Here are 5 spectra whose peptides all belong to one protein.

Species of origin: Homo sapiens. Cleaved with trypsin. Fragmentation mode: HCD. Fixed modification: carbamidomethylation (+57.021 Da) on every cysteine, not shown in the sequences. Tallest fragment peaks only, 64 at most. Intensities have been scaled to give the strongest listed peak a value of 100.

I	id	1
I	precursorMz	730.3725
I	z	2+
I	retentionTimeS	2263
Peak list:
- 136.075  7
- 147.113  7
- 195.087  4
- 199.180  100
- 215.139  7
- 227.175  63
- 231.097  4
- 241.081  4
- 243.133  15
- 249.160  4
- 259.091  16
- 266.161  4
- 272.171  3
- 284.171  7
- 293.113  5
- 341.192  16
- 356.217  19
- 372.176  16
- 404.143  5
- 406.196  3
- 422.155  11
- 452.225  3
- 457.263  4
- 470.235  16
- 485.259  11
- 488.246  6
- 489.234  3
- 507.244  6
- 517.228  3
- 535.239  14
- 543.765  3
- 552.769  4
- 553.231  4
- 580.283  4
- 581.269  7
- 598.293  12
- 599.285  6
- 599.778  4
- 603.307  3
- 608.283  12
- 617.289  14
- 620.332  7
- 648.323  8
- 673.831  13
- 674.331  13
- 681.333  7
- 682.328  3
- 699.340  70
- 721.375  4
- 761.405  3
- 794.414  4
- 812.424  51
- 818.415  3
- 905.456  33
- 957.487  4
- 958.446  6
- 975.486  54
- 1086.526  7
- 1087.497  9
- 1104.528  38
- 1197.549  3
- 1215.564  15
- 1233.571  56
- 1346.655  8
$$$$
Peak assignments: 199.180 is a2 | 699.340 is y6 | 227.175 is b2 | 1233.571 is y10 | 975.486 is y8 | 812.424 is y7 | 1104.528 is y9 | 356.217 is b3 | 259.091 is int Q[+0.9840]E | 470.235 is y4 | 372.176 is int LQ[+0.9840]E | 341.192 is y3 | 243.133 is int LQ[+0.9840] | 1215.564 is y10-H2O | 535.239 is int LQ[+0.9840]EY | 617.289 is y10²⁺ | 674.331 is y11²⁺+i | 673.831 is y11²⁺ | 598.293 is y5 | 608.283 is y10-H2O²⁺ | 422.155 is int Q[+0.9840]EY | 485.259 is b4 | 1087.497 is y9-NH3 | 648.323 is b5 | 1346.655 is y11 | 284.171 is y2 | 136.075 is imm. Y | 215.139 is int IT | 681.333 is y6-H2O | 581.269 is y5-NH3 | 1086.526 is y9-H2O | 147.113 is y1 | 507.244 is int EYIT | 488.246 is y8²⁺ | 404.143 is int Q[+0.9840]EY-H2O | 293.113 is int EY | 794.414 is y7-H2O | 231.097 is int Q[+0.9840]E-CO | 241.081 is int Q[+0.9840]E-H2O | 580.283 is y5-H2O | 457.263 is a4 | 195.087 is int GH | 552.769 is y9²⁺ | 266.161 is y2-H2O | 543.765 is y9-H2O²⁺ | 406.196 is int EYI | 452.225 is y4-H2O | 761.405 is b6
Peptide matches:
1) ILQ[+0.9840]EYITQEGHK [0.99]

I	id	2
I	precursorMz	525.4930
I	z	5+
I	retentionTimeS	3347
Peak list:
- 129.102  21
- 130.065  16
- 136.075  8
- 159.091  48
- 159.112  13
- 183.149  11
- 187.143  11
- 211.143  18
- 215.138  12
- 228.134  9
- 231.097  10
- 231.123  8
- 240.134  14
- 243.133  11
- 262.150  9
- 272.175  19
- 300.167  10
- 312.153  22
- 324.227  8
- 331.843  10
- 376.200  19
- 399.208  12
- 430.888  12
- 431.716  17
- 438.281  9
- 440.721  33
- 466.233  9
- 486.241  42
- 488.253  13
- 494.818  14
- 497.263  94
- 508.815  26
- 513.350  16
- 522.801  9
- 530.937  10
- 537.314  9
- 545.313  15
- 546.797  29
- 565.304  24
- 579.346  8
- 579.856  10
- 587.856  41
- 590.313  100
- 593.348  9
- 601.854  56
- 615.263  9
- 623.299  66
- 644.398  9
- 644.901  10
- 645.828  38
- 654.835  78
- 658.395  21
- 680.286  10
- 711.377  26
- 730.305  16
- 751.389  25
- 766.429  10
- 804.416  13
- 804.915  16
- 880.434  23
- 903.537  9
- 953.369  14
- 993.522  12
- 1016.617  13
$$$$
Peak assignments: 590.313 is y10²⁺ | 497.263 is y8²⁺ | 654.835 is y11²⁺ | 623.299 is y5 | 601.854 is b10²⁺ | 159.091 is imm. W | 486.241 is y4 | 645.828 is y11-H2O²⁺ | 440.721 is y7²⁺ | 546.797 is y9²⁺ | 508.815 is b9²⁺ | 711.377 is y12²⁺ | 751.389 is y6 | 565.304 is b5 | 880.434 is y7 | 312.153 is y5²⁺ | 658.395 is b11²⁺ | 376.200 is y6²⁺ | 272.175 is int IW-CO | 211.143 is int PL | 431.716 is y7-H2O²⁺ | 804.915 is y13²⁺+i | 804.416 is y13²⁺ | 1016.617 is b9 | 488.253 is y8-H2O²⁺ | 215.138 is int IE-CO | 993.522 is y8 | 399.208 is y3 | 243.133 is int IE | 183.149 is int PL-CO | 300.167 is int IW | 766.429 is b13²⁺ | 331.843 is y8³⁺ | 228.134 is b2 | 537.314 is a5 | 262.150 is y2 | 903.537 is b8 | 324.227 is int PLI
Peptide matches:
1) LNTHVKPLIWIESVIEKHSHSR [0.99]

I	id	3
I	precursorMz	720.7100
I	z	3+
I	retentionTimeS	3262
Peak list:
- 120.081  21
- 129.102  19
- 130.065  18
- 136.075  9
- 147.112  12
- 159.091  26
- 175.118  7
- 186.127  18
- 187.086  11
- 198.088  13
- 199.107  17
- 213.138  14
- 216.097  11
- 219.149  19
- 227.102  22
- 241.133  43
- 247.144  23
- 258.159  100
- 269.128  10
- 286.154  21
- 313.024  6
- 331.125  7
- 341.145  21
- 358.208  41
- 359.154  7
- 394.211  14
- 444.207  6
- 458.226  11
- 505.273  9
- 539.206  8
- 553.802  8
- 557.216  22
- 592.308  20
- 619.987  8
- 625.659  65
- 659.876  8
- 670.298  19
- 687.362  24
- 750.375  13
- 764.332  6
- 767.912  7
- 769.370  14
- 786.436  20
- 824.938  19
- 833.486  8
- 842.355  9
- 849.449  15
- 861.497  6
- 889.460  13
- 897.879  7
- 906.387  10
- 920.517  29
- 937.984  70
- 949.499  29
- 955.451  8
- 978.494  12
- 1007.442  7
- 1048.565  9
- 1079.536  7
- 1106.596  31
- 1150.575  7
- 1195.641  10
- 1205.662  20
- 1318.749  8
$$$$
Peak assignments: 258.159 is a2 | 937.984 is y17²⁺ | 625.659 is y17³⁺ | 358.208 is y4 | 1106.596 is y10 | 920.517 is y9 | 159.091 is imm. W | 227.102 is int PE | 557.216 is int PENSE | 341.145 is int PEN | 120.081 is imm. F | 286.154 is b2 | 1205.662 is y11 | 592.308 is y6 | 824.938 is y15²⁺ | 670.298 is int PENSEI | 129.102 is y1-H2O | 199.107 is int PE-CO | 889.460 is y16²⁺ | 147.112 is y1 | 505.273 is y5 | 1318.749 is y12 | 659.876 is y12²⁺ | 553.802 is y10²⁺ | 833.486 is y8 | 955.451 is b8 | 331.125 is int ENS | 767.912 is y14²⁺ | 444.207 is int NSEI
Peptide matches:
1) WVPENSEIVWSIKSFPGGK [0.99]

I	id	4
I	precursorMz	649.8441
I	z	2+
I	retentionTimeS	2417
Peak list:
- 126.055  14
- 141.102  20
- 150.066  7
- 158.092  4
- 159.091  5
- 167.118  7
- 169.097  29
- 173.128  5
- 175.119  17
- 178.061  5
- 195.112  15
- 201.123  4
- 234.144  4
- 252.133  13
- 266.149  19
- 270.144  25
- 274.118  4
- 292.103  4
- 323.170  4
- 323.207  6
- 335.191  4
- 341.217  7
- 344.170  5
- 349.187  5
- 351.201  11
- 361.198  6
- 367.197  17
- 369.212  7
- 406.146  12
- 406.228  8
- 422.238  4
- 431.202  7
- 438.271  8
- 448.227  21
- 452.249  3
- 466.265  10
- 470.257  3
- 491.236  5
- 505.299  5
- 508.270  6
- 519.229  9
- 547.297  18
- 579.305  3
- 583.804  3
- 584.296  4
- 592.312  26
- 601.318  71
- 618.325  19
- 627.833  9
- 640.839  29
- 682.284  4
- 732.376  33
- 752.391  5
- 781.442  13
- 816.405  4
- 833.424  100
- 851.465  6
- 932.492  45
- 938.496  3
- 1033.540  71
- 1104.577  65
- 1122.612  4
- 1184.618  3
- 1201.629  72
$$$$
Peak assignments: 833.424 is y7 | 1201.629 is y11 | 601.318 is y11²⁺ | 1033.540 is y9 | 1104.577 is y10 | 932.492 is y8 | 732.376 is y6 | 640.839 is prec-H2O²⁺ | 169.097 is int PA | 592.312 is y11-H2O²⁺ | 270.144 is int PAT | 448.227 is y3 | 141.102 is int PA-CO | 266.149 is b3 | 547.297 is y4 | 367.197 is b4 | 175.119 is y1 | 195.112 is b2 | 252.133 is int PAT-H2O | 466.265 is b5 | 438.271 is a5 | 167.118 is a2 | 369.212 is int PATV | 431.202 is y3-NH3 | 508.270 is y9-H2O²⁺ | 851.465 is b9 | 361.198 is y2 | 344.170 is y2-NH3 | 349.187 is b4-H2O | 752.391 is b8 | 159.091 is imm. W | 173.128 is int TV-CO | 816.405 is y7-NH3 | 158.092 is y1-NH3 | 201.123 is int TV | 274.118 is int SW | 938.496 is b10 | 470.257 is int PATVT
Peptide matches:
1) PPATVTNAVSWR [0.99]

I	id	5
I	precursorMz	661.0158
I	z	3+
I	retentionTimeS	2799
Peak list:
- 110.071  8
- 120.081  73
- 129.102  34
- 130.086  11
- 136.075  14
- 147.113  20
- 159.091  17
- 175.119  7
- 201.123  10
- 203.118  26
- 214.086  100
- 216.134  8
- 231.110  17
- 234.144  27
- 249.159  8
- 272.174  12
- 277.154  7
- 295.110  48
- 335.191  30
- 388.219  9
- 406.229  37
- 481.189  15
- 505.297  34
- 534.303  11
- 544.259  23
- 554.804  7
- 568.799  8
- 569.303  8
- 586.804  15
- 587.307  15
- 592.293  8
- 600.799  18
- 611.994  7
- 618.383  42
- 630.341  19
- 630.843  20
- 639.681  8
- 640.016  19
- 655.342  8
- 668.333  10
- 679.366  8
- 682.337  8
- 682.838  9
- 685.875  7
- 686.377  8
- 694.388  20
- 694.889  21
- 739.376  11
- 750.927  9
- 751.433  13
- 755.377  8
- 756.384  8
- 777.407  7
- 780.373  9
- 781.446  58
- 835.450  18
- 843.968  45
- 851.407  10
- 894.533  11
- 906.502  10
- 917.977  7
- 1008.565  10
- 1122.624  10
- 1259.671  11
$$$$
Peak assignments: 120.081 is imm. F | 781.446 is y7 | 295.110 is b2 | 843.968 is y14²⁺ | 618.383 is y6 | 406.229 is y4 | 505.297 is y5 | 129.102 is y1-H2O | 335.191 is y3 | 234.144 is y2 | 544.259 is b8²⁺ | 694.889 is y12²⁺+i | 694.388 is y12²⁺ | 630.843 is y11²⁺+i | 147.113 is y1 | 630.341 is y11²⁺ | 835.450 is y14-NH3²⁺ | 600.799 is b9²⁺ | 231.110 is b2-CH4SO | 159.091 is imm. W | 481.189 is b3 | 136.075 is imm. Y | 751.433 is y13²⁺+i | 1259.671 is y11 | 130.086 is y1-NH3 | 894.533 is y8 | 1122.624 is y10 | 1008.565 is y9 | 682.838 is b10²⁺+i | 750.927 is y13²⁺ | 388.219 is y4-H2O | 655.342 is prec-NH3³⁺ | 682.337 is b10²⁺ | 110.071 is imm. H | 249.159 is int LY-CO | 686.377 is y12-NH3²⁺+i | 592.293 is b9-NH3²⁺ | 639.681 is prec-CH4SO³⁺ | 216.134 is y2-H2O | 277.154 is int LY | 685.875 is y12-NH3²⁺ | 611.994 is y15³⁺
Peptide matches:
1) FM[+15.9949]WIKHNNLYLVATSK [0.99]

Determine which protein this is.
AP-1 complex subunit mu-1 (AP1M1, Q9BXS5).

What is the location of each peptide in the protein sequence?
FMWIKHNNLYLVATSK (57-72), ILQEYITQEGHK (130-141), PPATVTNAVSWR (149-160), LNTHVKPLIWIESVIEKHSHSR (269-290), WVPENSEIVWSIKSFPGGK (334-352).

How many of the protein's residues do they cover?
Out of 423 residues, 81; that is 19%.